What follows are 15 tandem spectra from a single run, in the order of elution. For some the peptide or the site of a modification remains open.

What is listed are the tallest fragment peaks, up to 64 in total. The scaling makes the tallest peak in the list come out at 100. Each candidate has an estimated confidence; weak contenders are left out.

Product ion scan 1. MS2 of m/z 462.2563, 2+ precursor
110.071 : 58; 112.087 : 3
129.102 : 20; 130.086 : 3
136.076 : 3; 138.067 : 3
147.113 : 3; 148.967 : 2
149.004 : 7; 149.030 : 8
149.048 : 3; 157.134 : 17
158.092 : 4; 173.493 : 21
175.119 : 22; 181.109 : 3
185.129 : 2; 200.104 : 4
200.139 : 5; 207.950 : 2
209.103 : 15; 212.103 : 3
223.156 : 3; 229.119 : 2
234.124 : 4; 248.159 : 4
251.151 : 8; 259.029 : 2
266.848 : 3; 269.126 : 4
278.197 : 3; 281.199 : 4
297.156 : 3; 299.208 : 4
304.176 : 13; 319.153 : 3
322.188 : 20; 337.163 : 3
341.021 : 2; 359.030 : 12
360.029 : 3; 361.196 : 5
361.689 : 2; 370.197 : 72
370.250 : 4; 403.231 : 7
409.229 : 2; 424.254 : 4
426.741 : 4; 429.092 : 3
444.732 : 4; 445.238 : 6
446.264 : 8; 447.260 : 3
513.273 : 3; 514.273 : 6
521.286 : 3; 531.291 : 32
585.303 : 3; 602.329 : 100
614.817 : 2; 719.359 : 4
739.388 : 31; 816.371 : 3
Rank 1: ALHAQVER
Conf.: confident
Precursor error: -0.5 ppm
Peak assignments:
H immonium 110.071
R-NH3 immonium 112.087
a2 157.134
y1-NH3 158.092
y1 175.119
internal-HA-CO 181.109
b2 185.129
internal-AQ 200.104
internal-HA 209.103
internal-LH-CO 223.156
internal-VE 229.119
internal-LH 251.151
b3-H2O 304.176
b3 322.188
internal-HAQ 337.163
y6-H2O^2 361.196
y6^2 370.197
y3 403.231
y7^2 426.741
b5 521.286
y4 531.291
y5-NH3 585.303
y5 602.329
y6 739.388

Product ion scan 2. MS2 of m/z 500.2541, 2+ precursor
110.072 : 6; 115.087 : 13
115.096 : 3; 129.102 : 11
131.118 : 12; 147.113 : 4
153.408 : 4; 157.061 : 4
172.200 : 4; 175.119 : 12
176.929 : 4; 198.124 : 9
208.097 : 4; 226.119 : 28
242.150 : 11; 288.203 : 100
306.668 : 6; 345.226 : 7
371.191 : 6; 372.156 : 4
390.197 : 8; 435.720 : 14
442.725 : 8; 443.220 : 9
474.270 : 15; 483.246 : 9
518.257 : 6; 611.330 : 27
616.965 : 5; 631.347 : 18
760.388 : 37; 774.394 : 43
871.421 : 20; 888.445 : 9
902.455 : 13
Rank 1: PQYHEIGR
Conf.: confident
Precursor error: +0.3 ppm
Peak assignments:
H immonium 110.072
y1 175.119
a2 198.124
b2 226.119
y3 345.226
b3-NH3 372.156
y7-H2O^2 442.725
y7-NH3^2 443.220
y4 474.270
y5 611.330
y6 774.394
y7 902.455

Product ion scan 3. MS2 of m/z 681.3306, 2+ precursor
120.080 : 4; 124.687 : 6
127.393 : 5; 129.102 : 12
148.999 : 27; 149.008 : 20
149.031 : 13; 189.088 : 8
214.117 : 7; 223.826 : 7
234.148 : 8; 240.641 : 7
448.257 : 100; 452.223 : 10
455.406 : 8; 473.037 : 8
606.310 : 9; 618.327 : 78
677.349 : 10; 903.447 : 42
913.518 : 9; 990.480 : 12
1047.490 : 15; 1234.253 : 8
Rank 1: GGVTGSPEAS(+27.99)ISGSK
Conf.: doubtful
Close rivals: GGVTGSPEASIS(+27.99)GSK - doubtful; GGVTGSPEASISGS(+27.99)K - doubtful
These differ only in where the modification sits.
Peak assignments for the first candidate:
y1-H2O 129.102
b3 214.117
y2 234.148
y9^2 452.223
y6 606.310
y7 677.349
y9 903.447
y10 990.480
y11 1047.490

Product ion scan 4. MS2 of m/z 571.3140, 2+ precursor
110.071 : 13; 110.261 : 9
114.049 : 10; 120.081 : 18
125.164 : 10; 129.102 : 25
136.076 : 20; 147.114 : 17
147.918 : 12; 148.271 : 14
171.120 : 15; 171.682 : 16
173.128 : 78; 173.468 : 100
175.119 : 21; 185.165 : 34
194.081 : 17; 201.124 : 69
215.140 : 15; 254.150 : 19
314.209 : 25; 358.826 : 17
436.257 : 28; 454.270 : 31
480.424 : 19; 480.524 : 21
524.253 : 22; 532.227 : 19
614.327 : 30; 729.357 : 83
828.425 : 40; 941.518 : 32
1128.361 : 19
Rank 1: SILVS(+27.99)PTGPSR
Conf.: fairly confident
Precursor error: -0.4 ppm
Peak assignments:
a2 173.128
y1 175.119
b2 201.124
b3 314.209
y6 614.327
y7 729.357
y8 828.425
y9 941.518

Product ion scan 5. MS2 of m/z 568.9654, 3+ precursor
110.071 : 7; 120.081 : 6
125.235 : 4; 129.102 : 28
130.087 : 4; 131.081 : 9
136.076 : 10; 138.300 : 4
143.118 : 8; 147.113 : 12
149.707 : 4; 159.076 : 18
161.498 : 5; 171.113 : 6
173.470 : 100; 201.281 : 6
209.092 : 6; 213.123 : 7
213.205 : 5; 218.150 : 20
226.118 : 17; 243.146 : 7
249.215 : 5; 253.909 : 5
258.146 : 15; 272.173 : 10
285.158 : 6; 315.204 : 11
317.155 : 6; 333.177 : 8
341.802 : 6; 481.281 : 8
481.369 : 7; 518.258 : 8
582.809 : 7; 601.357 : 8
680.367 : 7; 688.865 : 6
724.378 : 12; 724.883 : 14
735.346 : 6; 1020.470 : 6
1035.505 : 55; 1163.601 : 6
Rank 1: no confident match

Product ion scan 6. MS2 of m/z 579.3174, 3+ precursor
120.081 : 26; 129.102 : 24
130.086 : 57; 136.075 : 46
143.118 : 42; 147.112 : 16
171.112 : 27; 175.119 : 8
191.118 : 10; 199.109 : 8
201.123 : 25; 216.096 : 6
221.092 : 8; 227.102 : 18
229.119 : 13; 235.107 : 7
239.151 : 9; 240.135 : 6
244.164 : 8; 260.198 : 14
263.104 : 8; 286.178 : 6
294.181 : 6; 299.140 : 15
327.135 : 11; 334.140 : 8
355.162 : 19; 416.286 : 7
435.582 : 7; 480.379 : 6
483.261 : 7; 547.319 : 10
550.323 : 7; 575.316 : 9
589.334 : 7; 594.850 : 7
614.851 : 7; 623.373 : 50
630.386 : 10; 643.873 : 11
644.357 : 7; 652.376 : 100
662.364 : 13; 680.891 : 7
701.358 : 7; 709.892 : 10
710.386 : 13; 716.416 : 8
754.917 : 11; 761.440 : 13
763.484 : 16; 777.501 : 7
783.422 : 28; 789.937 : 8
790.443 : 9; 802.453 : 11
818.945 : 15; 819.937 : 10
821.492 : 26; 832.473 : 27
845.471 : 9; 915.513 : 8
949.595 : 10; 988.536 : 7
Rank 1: VAFDPEQK(+58.01)PLHGVLK
Conf.: leaning
Peak assignments:
F immonium 120.081
y1-H2O 129.102
y1-NH3 130.086
a2 143.118
y1 147.112
b2 171.112
y2 260.198
internal-AFD 334.140
internal-PEQ 355.162
y4 416.286
y10-H2O^2 594.850
y11^2 652.376
y12^2 709.892
y7 763.484
y13^2 783.422
y14^2 818.945
y8 949.595

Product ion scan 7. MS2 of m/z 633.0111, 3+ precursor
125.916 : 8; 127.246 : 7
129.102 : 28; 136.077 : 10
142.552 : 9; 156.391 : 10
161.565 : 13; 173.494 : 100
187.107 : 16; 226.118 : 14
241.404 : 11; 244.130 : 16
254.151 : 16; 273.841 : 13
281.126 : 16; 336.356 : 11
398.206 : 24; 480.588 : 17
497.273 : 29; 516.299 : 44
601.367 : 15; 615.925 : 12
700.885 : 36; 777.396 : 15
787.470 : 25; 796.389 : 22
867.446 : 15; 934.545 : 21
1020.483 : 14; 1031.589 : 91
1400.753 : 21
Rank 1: KDPGVPNSAPFK(+58.01)EALLR
Conf.: tentative
Peak assignments:
b2-H2O 226.118
b2 244.130
internal-PGV 254.151
b4 398.206
b5 497.273
y8^2 516.299
y5 601.367
y12^2 700.885
b8-H2O 777.396
y6 787.470
y7 934.545
y8 1031.589
y12 1400.753

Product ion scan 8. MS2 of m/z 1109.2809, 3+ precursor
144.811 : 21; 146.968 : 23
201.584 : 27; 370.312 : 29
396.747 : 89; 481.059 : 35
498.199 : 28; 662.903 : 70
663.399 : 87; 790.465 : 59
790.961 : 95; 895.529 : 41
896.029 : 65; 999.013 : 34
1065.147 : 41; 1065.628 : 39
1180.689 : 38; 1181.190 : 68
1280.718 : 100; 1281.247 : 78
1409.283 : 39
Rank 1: ILEGPQQSLSGSPLQPIPASPPPQ(+0.98)IPPGLRPR
Conf.: doubtful
Close rivals: ILEGPQQSLSGSPLQ(+0.98)PIPASPPPQIPPGLRPR - doubtful
These differ only in where the modification sits.
Peak assignments for the first candidate:
y7^2 396.747
y12^2 663.399
y15^2 790.961
y17^2 896.029
y20^2 1065.147
y23^2 1180.689
y23^2 iso1 1181.190
y25^2 1280.718

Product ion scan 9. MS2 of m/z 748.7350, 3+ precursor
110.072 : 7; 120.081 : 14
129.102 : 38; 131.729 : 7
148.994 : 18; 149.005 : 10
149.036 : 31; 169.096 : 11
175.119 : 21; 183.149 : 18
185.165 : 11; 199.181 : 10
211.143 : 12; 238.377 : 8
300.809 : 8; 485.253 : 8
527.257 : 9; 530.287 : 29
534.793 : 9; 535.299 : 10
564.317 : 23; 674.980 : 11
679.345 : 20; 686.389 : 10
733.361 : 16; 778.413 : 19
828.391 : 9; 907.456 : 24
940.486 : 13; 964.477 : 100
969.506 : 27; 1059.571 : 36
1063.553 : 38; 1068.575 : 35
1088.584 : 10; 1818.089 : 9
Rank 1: KIPTGAEASNVLVGEVDFLER
Conf.: fairly confident
Precursor error: +1.5 ppm
Peak assignments:
F immonium 120.081
y1 175.119
internal-IP-CO 183.149
internal-IP 211.143
b10^2 485.253
b11^2 534.793
b11^2 iso1 535.299
y4 564.317
y5 679.345
y6 778.413
y7 907.456
y8 964.477
b10 969.506
y9 1063.553
b11 1068.575

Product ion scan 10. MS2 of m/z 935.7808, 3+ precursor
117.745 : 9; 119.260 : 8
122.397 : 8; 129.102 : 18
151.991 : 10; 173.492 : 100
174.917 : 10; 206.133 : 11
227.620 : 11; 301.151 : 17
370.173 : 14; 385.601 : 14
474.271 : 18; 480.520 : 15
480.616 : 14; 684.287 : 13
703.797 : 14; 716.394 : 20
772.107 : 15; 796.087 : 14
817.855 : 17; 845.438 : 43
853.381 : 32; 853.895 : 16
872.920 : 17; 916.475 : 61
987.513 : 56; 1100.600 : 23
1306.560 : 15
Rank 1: NK(+58.01)SEDSTKDDIDLDALAAEIEGAGAAK
Conf.: doubtful
Peak assignments:
y1-H2O 129.102
b2 301.151
b3-H2O 370.173
y6 474.271
b12^2 703.797
y8 716.394
b14^2 817.855
y9 845.438
b15^2 853.381
y10 916.475
y11 987.513
y12 1100.600

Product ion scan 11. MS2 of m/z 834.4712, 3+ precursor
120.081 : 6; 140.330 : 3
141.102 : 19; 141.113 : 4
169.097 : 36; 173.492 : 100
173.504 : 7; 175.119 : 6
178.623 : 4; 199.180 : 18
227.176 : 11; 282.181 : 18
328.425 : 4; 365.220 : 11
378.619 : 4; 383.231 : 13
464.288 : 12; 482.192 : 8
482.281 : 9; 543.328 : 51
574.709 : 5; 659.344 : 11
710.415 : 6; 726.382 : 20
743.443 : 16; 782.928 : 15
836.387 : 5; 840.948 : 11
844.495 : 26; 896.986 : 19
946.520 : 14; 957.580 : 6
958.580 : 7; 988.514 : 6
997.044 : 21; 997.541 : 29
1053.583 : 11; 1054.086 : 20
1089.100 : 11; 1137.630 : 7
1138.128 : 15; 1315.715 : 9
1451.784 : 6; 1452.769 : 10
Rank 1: not identified

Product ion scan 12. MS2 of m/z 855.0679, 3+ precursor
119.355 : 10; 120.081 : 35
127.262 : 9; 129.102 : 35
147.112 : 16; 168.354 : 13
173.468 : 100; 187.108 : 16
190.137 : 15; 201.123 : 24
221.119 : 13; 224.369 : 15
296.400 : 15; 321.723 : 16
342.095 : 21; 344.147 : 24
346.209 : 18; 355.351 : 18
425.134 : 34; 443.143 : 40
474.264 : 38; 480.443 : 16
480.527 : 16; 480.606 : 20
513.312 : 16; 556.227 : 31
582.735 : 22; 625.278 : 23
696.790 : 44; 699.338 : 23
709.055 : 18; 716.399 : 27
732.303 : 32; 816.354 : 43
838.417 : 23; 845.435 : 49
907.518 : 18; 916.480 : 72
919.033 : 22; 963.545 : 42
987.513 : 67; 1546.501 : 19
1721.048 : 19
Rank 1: SEDSTK(+58.01)DDIDLDALAAEIEGAGAAK
Conf.: doubtful
Peak assignments:
y1-H2O 129.102
y1 147.112
y2-NH3 201.123
internal-DDI 344.147
y4 346.209
y6 474.264
b10^2 582.735
b12^2 696.790
y8 716.399
b13^2 732.303
y9 845.435
y10 916.480
y11 987.513

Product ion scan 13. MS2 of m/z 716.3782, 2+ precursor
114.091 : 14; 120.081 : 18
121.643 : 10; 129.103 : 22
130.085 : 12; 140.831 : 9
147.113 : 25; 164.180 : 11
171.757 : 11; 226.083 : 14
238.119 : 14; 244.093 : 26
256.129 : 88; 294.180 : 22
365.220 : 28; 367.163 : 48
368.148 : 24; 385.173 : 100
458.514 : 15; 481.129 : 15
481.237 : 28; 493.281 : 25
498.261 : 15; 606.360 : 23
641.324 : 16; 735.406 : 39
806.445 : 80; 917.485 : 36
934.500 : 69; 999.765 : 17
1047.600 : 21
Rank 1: (+27.99)-INELQAELQAFK
Conf.: fairly confident
Precursor error: +0.9 ppm
Peak assignments:
a1 114.091
F immonium 120.081
y1-H2O 129.103
y1-NH3 130.085
y1 147.113
internal-NE-H2O 226.083
b2-H2O 238.119
internal-NE 244.093
b2 256.129
y2 294.180
y3 365.220
b3-H2O 367.163
b3-NH3 368.148
b3 385.173
b4-NH3 481.237
y4 493.281
b4 498.261
y5 606.360
y6 735.406
y7 806.445
y8-NH3 917.485
y8 934.500
y9 1047.600

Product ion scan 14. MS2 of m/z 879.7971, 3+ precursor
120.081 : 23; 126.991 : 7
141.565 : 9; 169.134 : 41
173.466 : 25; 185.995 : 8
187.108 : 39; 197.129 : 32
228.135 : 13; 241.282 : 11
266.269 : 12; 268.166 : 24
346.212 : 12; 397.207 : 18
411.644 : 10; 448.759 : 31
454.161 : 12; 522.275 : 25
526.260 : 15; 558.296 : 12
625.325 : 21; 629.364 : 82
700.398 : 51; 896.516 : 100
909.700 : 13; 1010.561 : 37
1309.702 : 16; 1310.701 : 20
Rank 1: DVPVAEEVSALFAGELNPVAPK(+58.01)AQK
Conf.: doubtful
Peak assignments:
F immonium 120.081
internal-VP-CO 169.134
a2 187.108
internal-VP 197.129
internal-LN 228.135
internal-PVA 268.166
y3 346.212
internal-PVAE 397.207
y8^2 448.759
y5 629.364
y6 700.398
y8 896.516
y9 1010.561
y12 1309.702
y12 iso1 1310.701

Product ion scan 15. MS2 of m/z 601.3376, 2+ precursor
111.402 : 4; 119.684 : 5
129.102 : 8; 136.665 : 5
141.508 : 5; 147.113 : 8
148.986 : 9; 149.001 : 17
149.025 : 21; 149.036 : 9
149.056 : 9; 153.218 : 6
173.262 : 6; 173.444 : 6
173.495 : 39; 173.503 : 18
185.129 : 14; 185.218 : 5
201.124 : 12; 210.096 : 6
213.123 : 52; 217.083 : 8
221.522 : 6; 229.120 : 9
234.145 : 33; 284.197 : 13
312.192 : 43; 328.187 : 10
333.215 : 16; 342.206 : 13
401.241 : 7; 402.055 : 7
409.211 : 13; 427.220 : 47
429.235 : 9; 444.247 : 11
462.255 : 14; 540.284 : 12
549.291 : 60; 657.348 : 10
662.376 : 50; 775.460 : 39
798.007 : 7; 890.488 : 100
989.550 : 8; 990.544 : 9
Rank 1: (+27.99)-ALVDILSEVSK
Conf.: fairly confident
Precursor error: +0.4 ppm
Peak assignments:
y1-H2O 129.102
y1 147.113
a2 185.129
internal-LS 201.124
b2 213.123
internal-SE 217.083
internal-DI 229.120
y2 234.145
a3 284.197
b3 312.192
internal-LVD 328.187
y3 333.215
internal-DIL 342.206
b4-H2O 409.211
b4 427.220
internal-DILS 429.235
y4-H2O 444.247
y4 462.255
y5 549.291
y6 662.376
y7 775.460
y8 890.488
y9 989.550

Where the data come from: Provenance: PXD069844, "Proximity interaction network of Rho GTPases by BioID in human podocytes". Sample source (organism): Homo sapiens. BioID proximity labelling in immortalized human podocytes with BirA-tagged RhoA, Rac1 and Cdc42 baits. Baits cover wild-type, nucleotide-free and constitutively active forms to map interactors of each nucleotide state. Sample conditions: material: immortalized podocytes, streptavidin pulldown. Protein digestion was performed with trypsin. Instrument | Orbitrap Fusion.